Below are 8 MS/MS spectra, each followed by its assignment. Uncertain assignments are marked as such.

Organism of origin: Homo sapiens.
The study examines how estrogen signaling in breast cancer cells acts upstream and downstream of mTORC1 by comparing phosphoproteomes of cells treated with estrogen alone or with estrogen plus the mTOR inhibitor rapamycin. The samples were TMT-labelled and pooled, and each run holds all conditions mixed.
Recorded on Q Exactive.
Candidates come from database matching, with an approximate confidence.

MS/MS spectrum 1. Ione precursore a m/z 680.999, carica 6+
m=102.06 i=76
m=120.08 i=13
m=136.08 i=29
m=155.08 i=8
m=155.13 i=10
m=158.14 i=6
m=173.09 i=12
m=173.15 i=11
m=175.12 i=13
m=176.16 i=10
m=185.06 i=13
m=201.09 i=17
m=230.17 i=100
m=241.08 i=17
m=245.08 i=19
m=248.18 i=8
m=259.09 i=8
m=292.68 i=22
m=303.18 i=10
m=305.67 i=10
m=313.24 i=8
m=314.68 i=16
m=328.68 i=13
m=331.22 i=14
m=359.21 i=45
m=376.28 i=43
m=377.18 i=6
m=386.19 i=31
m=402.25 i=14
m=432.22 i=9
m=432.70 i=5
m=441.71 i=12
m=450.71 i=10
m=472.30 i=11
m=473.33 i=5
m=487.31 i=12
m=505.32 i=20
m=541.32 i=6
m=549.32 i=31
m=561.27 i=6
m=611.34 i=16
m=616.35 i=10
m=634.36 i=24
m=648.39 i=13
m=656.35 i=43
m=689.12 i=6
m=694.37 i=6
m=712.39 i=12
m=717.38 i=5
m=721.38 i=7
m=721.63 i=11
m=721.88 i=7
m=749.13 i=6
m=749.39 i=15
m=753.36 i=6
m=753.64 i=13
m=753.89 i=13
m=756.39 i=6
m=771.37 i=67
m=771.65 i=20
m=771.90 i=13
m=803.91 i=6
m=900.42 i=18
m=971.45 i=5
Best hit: (tmt)-EIS(ph)DDEAEEEK(tmt)GEK(tmt)EEEDK(tmt)DDEEK(tmt) selected as M+1
ID confidence: 99%
Explained intensity: 50%; Residues whose order the peaks leave open: S3-K11, G12-E13, K14-D18, K19-D20
Ions assigned:
m=102.06 i=76 <imm(E)>
m=120.08 i=13 <n/a>
m=136.08 i=29 <n/a>
m=155.08 i=8 <n/a>
m=155.13 i=10 <n/a>
m=158.14 i=6 <n/a>
m=173.09 i=12 <n/a>
m=173.15 i=11 <n/a>
m=175.12 i=13 <n/a>
m=176.16 i=10 <n/a>
m=185.06 i=13 <n/a>
m=201.09 i=17 <n/a>
m=230.17 i=100 <tag ion>
m=241.08 i=17 <n/a>
m=245.08 i=19 <n/a>
m=248.18 i=8 <n/a>
m=259.09 i=8 <n/a>
m=292.68 i=22 <n/a>
m=303.18 i=10 <n/a>
m=305.67 i=10 <n/a>
m=313.24 i=8 <n/a>
m=314.68 i=16 <n/a>
m=328.68 i=13 <n/a>
m=331.22 i=14 <a(1)>
m=359.21 i=45 <b(1)>
m=376.28 i=43 <y(1)>
m=377.18 i=6 <n/a>
m=386.19 i=31 <n/a>
m=402.25 i=14 <n/a>
m=432.22 i=9 <n/a>
m=432.70 i=5 <n/a>
m=441.71 i=12 <n/a>
m=450.71 i=10 <n/a>
m=472.30 i=11 <b(2)>
m=473.33 i=5 <n/a>
m=487.31 i=12 <y(2)-H2O>
m=505.32 i=20 <y(2)>
m=541.32 i=6 <b(3)-H3PO4>
m=549.32 i=31 <n/a>
m=561.27 i=6 <n/a>
m=611.34 i=16 <y(6)^2>
m=616.35 i=10 <y(3)-H2O>
m=634.36 i=24 <y(3)>
m=648.39 i=13 <n/a>
m=656.35 i=43 <b(4)-H3PO4>
m=689.12 i=6 <n/a>
m=694.37 i=6 <y(11)^3>
m=712.39 i=12 <n/a>
m=717.38 i=5 <n/a>
m=721.38 i=7 <n/a>
m=721.63 i=11 <n/a>
m=721.88 i=7 <n/a>
m=749.13 i=6 <n/a>
m=749.39 i=15 <y(4)>
m=753.36 i=6 <n/a>
m=753.64 i=13 <n/a>
m=753.89 i=13 <n/a>
m=756.39 i=6 <y(13)^3>
m=771.37 i=67 <b(5)-H3PO4>
m=771.65 i=20 <n/a>
m=771.90 i=13 <n/a>
m=803.91 i=6 <n/a>
m=900.42 i=18 <b(6)-H3PO4>
m=971.45 i=5 <b(7)-H3PO4>

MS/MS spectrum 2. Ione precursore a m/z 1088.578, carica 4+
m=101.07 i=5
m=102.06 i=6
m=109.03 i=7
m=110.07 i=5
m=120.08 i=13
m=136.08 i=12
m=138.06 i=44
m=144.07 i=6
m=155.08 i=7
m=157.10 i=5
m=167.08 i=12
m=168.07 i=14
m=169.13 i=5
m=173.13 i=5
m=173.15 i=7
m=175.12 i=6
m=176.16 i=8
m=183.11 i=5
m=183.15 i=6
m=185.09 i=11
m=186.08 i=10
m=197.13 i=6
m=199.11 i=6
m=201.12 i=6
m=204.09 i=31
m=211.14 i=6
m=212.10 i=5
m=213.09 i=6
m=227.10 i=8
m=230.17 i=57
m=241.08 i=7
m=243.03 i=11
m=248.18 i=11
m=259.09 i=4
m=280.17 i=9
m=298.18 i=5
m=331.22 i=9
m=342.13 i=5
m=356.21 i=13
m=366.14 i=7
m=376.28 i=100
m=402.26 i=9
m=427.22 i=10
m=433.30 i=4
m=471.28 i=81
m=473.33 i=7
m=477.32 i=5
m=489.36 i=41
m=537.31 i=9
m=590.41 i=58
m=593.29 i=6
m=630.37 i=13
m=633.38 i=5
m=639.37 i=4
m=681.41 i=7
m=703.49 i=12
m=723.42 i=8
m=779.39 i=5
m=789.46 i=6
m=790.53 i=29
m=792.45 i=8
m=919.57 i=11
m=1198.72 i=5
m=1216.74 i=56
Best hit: not identified

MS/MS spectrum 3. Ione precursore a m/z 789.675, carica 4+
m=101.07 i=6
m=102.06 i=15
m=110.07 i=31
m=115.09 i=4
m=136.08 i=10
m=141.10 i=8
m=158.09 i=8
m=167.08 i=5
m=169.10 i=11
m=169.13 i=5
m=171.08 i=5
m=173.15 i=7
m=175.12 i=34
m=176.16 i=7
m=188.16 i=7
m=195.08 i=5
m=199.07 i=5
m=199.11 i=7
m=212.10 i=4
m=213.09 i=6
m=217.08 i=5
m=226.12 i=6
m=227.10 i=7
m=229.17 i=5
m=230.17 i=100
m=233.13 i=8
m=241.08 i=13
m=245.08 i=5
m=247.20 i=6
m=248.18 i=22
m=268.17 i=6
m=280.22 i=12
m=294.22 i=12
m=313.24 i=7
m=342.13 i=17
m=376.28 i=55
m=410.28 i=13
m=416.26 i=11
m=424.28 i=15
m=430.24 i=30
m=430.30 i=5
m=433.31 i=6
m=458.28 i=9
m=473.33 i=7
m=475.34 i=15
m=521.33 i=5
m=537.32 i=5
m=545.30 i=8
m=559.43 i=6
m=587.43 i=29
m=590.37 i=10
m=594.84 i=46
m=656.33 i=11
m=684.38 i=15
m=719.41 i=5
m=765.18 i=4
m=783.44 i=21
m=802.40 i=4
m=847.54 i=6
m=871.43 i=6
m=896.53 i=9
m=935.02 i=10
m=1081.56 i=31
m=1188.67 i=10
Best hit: no peptide assigned

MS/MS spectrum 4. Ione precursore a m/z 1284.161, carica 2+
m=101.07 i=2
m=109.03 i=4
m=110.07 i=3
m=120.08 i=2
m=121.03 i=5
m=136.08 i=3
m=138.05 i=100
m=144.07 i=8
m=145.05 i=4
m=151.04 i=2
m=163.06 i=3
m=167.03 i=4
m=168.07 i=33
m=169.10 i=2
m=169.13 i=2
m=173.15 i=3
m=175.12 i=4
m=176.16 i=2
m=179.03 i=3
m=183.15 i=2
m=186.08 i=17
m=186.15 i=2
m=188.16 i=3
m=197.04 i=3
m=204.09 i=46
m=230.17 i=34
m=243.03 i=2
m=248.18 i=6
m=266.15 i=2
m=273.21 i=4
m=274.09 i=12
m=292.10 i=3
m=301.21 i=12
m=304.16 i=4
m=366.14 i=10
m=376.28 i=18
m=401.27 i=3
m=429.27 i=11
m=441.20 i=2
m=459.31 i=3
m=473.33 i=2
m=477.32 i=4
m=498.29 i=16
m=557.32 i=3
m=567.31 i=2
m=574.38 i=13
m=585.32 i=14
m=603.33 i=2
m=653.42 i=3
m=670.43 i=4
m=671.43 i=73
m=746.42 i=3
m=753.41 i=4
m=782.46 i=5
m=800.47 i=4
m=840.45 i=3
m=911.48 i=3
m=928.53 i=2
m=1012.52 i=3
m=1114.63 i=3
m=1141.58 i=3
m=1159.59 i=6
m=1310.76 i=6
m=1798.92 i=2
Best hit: (tmt)-AQS(ph)SPASATFPVSVQEPPTK(tmt)
ID confidence: 40%
Other candidates: (tmt)-AQSS(ph)PASATFPVSVQEPPTK(tmt) 30%; (tmt)-AQSSPAS(ph)ATFPVSVQEPPTK(tmt) 20%; (tmt)-AQSSPASAT(ph)FPVSVQEPPTK(tmt) 5%
The doubt is over which residue is modified.
Protein: Histone deacetylase 4 (HDAC4, P56524); Taxon: Homo sapiens
Ions assigned (top candidate):
m=101.07 i=2 <imm(Q)>
m=109.03 i=4 <n/a>
m=110.07 i=3 <n/a>
m=120.08 i=2 <imm(F)>
m=121.03 i=5 <n/a>
m=136.08 i=3 <n/a>
m=138.05 i=100 <n/a>
m=144.07 i=8 <n/a>
m=145.05 i=4 <n/a>
m=151.04 i=2 <n/a>
m=163.06 i=3 <n/a>
m=167.03 i=4 <n/a>
m=168.07 i=33 <n/a>
m=169.10 i=2 <n/a>
m=169.13 i=2 <n/a>
m=173.15 i=3 <n/a>
m=175.12 i=4 <n/a>
m=176.16 i=2 <n/a>
m=179.03 i=3 <n/a>
m=183.15 i=2 <n/a>
m=186.08 i=17 <n/a>
m=186.15 i=2 <n/a>
m=188.16 i=3 <n/a>
m=197.04 i=3 <n/a>
m=204.09 i=46 <n/a>
m=230.17 i=34 <tag ion>
m=243.03 i=2 <n/a>
m=248.18 i=6 <n/a>
m=266.15 i=2 <n/a>
m=273.21 i=4 <a(1)>
m=274.09 i=12 <n/a>
m=292.10 i=3 <n/a>
m=301.21 i=12 <b(1)>
m=304.16 i=4 <n/a>
m=366.14 i=10 <n/a>
m=376.28 i=18 <y(1)>
m=401.27 i=3 <a(2)>
m=429.27 i=11 <b(2)>
m=441.20 i=2 <n/a>
m=459.31 i=3 <y(2)-H2O>
m=473.33 i=2 <n/a>
m=477.32 i=4 <y(2)>
m=498.29 i=16 <b(3)-H3PO4>
m=557.32 i=3 <n/a>
m=567.31 i=2 <n/a>
m=574.38 i=13 <y(3)>
m=585.32 i=14 <b(4)-H3PO4>
m=603.33 i=2 <n/a>
m=653.42 i=3 <y(4)-H2O>
m=670.43 i=4 <n/a>
m=671.43 i=73 <y(4)>
m=746.42 i=3 <n/a>
m=753.41 i=4 <b(6)-H3PO4>
m=782.46 i=5 <y(5)-H2O>
m=800.47 i=4 <y(5)>
m=840.45 i=3 <b(7)-H3PO4>
m=911.48 i=3 <b(8)-H3PO4>
m=928.53 i=2 <y(6)>
m=1012.52 i=3 <b(9)-H3PO4>
m=1114.63 i=3 <y(8)>
m=1141.58 i=3 <n/a>
m=1159.59 i=6 <b(10)-H3PO4>
m=1310.76 i=6 <y(10)>
m=1798.92 i=2 <b(16)-H3PO4>

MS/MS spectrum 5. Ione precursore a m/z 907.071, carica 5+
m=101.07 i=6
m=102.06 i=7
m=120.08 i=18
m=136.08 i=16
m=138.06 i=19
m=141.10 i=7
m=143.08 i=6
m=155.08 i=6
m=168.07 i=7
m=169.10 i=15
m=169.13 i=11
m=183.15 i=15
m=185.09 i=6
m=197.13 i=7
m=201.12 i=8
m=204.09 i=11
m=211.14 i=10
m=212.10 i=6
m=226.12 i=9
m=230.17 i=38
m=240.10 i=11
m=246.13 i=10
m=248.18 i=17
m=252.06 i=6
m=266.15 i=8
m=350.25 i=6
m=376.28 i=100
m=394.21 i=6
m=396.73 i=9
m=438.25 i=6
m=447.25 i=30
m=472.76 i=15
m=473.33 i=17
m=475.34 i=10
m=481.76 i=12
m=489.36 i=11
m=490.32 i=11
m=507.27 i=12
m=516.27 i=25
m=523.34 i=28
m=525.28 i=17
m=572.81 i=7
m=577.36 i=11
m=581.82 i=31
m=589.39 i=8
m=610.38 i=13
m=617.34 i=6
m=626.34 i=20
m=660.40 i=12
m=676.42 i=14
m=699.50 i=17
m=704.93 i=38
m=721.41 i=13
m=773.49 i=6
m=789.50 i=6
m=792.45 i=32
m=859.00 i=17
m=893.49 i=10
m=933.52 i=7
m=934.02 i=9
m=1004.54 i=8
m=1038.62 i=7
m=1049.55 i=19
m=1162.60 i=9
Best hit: none found

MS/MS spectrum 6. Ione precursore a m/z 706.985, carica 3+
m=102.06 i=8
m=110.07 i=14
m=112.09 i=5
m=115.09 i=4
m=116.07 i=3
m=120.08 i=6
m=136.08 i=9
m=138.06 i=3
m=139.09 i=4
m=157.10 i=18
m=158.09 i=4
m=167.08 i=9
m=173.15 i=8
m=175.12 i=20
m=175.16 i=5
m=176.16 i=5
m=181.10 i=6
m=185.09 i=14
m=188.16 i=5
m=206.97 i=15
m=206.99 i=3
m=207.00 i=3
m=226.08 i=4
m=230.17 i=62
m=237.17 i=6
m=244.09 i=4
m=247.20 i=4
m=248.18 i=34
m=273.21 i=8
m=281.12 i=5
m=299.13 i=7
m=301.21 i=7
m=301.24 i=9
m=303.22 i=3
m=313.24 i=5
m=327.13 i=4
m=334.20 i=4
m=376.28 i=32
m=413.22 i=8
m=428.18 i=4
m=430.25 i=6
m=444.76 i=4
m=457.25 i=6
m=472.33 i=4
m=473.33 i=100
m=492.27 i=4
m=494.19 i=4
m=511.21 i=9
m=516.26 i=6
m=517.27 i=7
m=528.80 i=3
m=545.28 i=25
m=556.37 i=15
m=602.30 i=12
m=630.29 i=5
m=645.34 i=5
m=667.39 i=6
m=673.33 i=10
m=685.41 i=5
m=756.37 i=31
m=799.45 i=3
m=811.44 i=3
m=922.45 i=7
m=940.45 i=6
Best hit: (tmt)-AEDGAT(ph)PSPSNET(ph)PK(tmt)
ID confidence: 65%
Other candidates: (tmt)-AEDGATPS(ph)PSNET(ph)PK(tmt) 30%
The doubt is over which residue is modified.
Protein: Myristoylated alanine-rich C-kinase substrate (MARCKS, P29966); Taxon: Homo sapiens
Ions assigned (top candidate):
m=102.06 i=8 <imm(E)>
m=110.07 i=14 <n/a>
m=112.09 i=5 <n/a>
m=115.09 i=4 <n/a>
m=116.07 i=3 <n/a>
m=120.08 i=6 <n/a>
m=136.08 i=9 <n/a>
m=138.06 i=3 <n/a>
m=139.09 i=4 <n/a>
m=157.10 i=18 <internal PS-CO>
m=158.09 i=4 <n/a>
m=167.08 i=9 <internal PS-H2O>
m=173.15 i=8 <n/a>
m=175.12 i=20 <n/a>
m=175.16 i=5 <n/a>
m=176.16 i=5 <n/a>
m=181.10 i=6 <n/a>
m=185.09 i=14 <internal PS>
m=188.16 i=5 <n/a>
m=206.97 i=15 <n/a>
m=206.99 i=3 <n/a>
m=207.00 i=3 <n/a>
m=226.08 i=4 <internal NE-H2O>
m=230.17 i=62 <tag ion>
m=237.17 i=6 <y(2)^2>
m=244.09 i=4 <internal NE>
m=247.20 i=4 <n/a>
m=248.18 i=34 <n/a>
m=273.21 i=8 <a(1)>
m=281.12 i=5 <internal PSN-H2O>
m=299.13 i=7 <internal PSN>
m=301.21 i=7 <b(1)>
m=301.24 i=9 <n/a>
m=303.22 i=3 <n/a>
m=313.24 i=5 <n/a>
m=327.13 i=4 <n/a>
m=334.20 i=4 <n/a>
m=376.28 i=32 <y(1)>
m=413.22 i=8 <n/a>
m=428.18 i=4 <internal PSNE>
m=430.25 i=6 <b(2)>
m=444.76 i=4 <n/a>
m=457.25 i=6 <n/a>
m=472.33 i=4 <n/a>
m=473.33 i=100 <y(2)>
m=492.27 i=4 <y(7)-H3PO4^2>
m=494.19 i=4 <n/a>
m=511.21 i=9 <n/a>
m=516.26 i=6 <n/a>
m=517.27 i=7 <n/a>
m=528.80 i=3 <n/a>
m=545.28 i=25 <b(3)>
m=556.37 i=15 <y(3)-H3PO4>
m=602.30 i=12 <b(4)>
m=630.29 i=5 <n/a>
m=645.34 i=5 <a(5)>
m=667.39 i=6 <n/a>
m=673.33 i=10 <b(5)>
m=685.41 i=5 <y(4)-H3PO4>
m=756.37 i=31 <b(6)-H3PO4>
m=799.45 i=3 <y(5)-H3PO4>
m=811.44 i=3 <n/a>
m=922.45 i=7 <n/a>
m=940.45 i=6 <b(8)-H3PO4>

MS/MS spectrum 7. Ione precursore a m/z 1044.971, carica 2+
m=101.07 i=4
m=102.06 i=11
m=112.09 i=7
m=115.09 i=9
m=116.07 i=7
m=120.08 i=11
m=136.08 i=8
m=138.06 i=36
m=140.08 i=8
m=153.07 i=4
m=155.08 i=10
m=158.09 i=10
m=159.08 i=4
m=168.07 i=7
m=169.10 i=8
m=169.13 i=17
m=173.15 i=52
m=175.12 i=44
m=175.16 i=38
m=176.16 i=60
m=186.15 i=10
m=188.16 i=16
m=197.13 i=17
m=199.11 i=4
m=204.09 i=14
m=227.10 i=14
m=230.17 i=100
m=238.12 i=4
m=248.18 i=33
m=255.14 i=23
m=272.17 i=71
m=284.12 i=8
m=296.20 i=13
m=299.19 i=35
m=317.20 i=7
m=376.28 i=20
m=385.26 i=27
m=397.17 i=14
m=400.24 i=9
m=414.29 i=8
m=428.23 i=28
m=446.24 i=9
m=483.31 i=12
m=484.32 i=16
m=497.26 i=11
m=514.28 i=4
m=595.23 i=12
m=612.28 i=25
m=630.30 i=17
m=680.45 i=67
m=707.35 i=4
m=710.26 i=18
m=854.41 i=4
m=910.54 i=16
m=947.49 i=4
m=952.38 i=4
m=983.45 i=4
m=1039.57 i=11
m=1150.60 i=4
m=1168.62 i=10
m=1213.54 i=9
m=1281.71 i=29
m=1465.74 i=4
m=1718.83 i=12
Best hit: (tmt)-S(ph)ES(ph)DLEETEPVVIPR
ID confidence: 99%
Explained intensity: 47%; Protein: DNA topoisomerase 2-beta (TOP2B, Q02880); Taxon: Homo sapiens; Residues whose order the peaks leave open: E2-D4, T8-E9, P10-V11
Ions assigned:
m=101.07 i=4 <n/a>
m=102.06 i=11 <imm(E)>
m=112.09 i=7 <imm(R-NH3)>
m=115.09 i=9 <n/a>
m=116.07 i=7 <n/a>
m=120.08 i=11 <n/a>
m=136.08 i=8 <n/a>
m=138.06 i=36 <n/a>
m=140.08 i=8 <n/a>
m=153.07 i=4 <n/a>
m=155.08 i=10 <n/a>
m=158.09 i=10 <y(1)-NH3>
m=159.08 i=4 <n/a>
m=168.07 i=7 <n/a>
m=169.10 i=8 <n/a>
m=169.13 i=17 <n/a>
m=173.15 i=52 <n/a>
m=175.12 i=44 <y(1)>
m=175.16 i=38 <n/a>
m=176.16 i=60 <n/a>
m=186.15 i=10 <n/a>
m=188.16 i=16 <n/a>
m=197.13 i=17 <n/a>
m=199.11 i=4 <n/a>
m=204.09 i=14 <n/a>
m=227.10 i=14 <n/a>
m=230.17 i=100 <tag ion>
m=238.12 i=4 <n/a>
m=248.18 i=33 <n/a>
m=255.14 i=23 <y(2)-NH3>
m=272.17 i=71 <y(2)>
m=284.12 i=8 <n/a>
m=296.20 i=13 <internal PVV>
m=299.19 i=35 <n/a>
m=317.20 i=7 <n/a>
m=376.28 i=20 <n/a>
m=385.26 i=27 <y(3)>
m=397.17 i=14 <b(1)>
m=400.24 i=9 <n/a>
m=414.29 i=8 <n/a>
m=428.23 i=28 <b(2)-H3PO4>
m=446.24 i=9 <n/a>
m=483.31 i=12 <n/a>
m=484.32 i=16 <y(4)>
m=497.26 i=11 <n/a>
m=514.28 i=4 <n/a>
m=595.23 i=12 <b(3)-H3PO4>
m=612.28 i=25 <n/a>
m=630.30 i=17 <n/a>
m=680.45 i=67 <y(6)>
m=707.35 i=4 <n/a>
m=710.26 i=18 <b(4)-H3PO4>
m=854.41 i=4 <n/a>
m=910.54 i=16 <y(8)>
m=947.49 i=4 <n/a>
m=952.38 i=4 <b(6)-H3PO4>
m=983.45 i=4 <n/a>
m=1039.57 i=11 <y(9)>
m=1150.60 i=4 <y(10)-H2O>
m=1168.62 i=10 <y(10)>
m=1213.54 i=9 <n/a>
m=1281.71 i=29 <y(11)>
m=1465.74 i=4 <y(13)-H3PO4>
m=1718.83 i=12 <n/a>

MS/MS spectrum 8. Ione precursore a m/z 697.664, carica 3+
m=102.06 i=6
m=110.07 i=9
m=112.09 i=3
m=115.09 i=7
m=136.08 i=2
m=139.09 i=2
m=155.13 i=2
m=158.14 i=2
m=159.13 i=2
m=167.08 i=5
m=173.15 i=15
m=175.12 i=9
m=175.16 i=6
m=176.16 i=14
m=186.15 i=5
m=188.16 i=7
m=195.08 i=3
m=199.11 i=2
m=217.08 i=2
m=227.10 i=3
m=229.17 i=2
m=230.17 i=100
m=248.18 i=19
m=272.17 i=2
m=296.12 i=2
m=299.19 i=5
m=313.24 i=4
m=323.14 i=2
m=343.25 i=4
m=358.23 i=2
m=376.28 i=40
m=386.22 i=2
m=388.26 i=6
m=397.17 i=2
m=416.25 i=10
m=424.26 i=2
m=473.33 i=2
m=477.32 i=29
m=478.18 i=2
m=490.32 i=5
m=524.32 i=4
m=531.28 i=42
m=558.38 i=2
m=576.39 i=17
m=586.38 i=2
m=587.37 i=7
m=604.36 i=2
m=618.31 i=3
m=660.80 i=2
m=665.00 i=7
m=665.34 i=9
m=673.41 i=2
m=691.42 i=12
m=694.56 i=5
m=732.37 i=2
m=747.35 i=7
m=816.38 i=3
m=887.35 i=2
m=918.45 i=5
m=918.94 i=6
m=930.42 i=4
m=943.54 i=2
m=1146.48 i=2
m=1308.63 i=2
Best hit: (tmt)-WDSES(ph)NSERDVTK(tmt)
ID confidence: 80%
Other candidates: (tmt)-WDSESNS(ph)ERDVTK(tmt) 20%
The doubt is over which residue is modified.
Protein: NK-tumor recognition protein (NKTR, P30414); Taxon: Homo sapiens
Ions assigned (top candidate):
m=102.06 i=6 <imm(E)>
m=110.07 i=9 <n/a>
m=112.09 i=3 <imm(R-NH3)>
m=115.09 i=7 <n/a>
m=136.08 i=2 <n/a>
m=139.09 i=2 <n/a>
m=155.13 i=2 <n/a>
m=158.14 i=2 <n/a>
m=159.13 i=2 <n/a>
m=167.08 i=5 <n/a>
m=173.15 i=15 <n/a>
m=175.12 i=9 <n/a>
m=175.16 i=6 <n/a>
m=176.16 i=14 <n/a>
m=186.15 i=5 <n/a>
m=188.16 i=7 <n/a>
m=195.08 i=3 <n/a>
m=199.11 i=2 <n/a>
m=217.08 i=2 <n/a>
m=227.10 i=3 <n/a>
m=229.17 i=2 <n/a>
m=230.17 i=100 <tag ion>
m=248.18 i=19 <n/a>
m=272.17 i=2 <n/a>
m=296.12 i=2 <n/a>
m=299.19 i=5 <n/a>
m=313.24 i=4 <n/a>
m=323.14 i=2 <n/a>
m=343.25 i=4 <n/a>
m=358.23 i=2 <n/a>
m=376.28 i=40 <y(1)>
m=386.22 i=2 <n/a>
m=388.26 i=6 <a(1)>
m=397.17 i=2 <n/a>
m=416.25 i=10 <b(1)>
m=424.26 i=2 <y(5)^2>
m=473.33 i=2 <n/a>
m=477.32 i=29 <y(2)>
m=478.18 i=2 <n/a>
m=490.32 i=5 <n/a>
m=524.32 i=4 <n/a>
m=531.28 i=42 <b(2)>
m=558.38 i=2 <y(3)-H2O>
m=576.39 i=17 <y(3)>
m=586.38 i=2 <n/a>
m=587.37 i=7 <n/a>
m=604.36 i=2 <n/a>
m=618.31 i=3 <b(3)>
m=660.80 i=2 <n/a>
m=665.00 i=7 <precursor-H3PO4^3>
m=665.34 i=9 <precursor-H3PO4^3+i>
m=673.41 i=2 <y(4)-H2O>
m=691.42 i=12 <y(4)>
m=694.56 i=5 <n/a>
m=732.37 i=2 <n/a>
m=747.35 i=7 <b(4)>
m=816.38 i=3 <b(5)-H3PO4>
m=887.35 i=2 <n/a>
m=918.45 i=5 <n/a>
m=918.94 i=6 <n/a>
m=930.42 i=4 <b(6)-H3PO4>
m=943.54 i=2 <n/a>
m=1146.48 i=2 <b(8)-H3PO4>
m=1308.63 i=2 <n/a>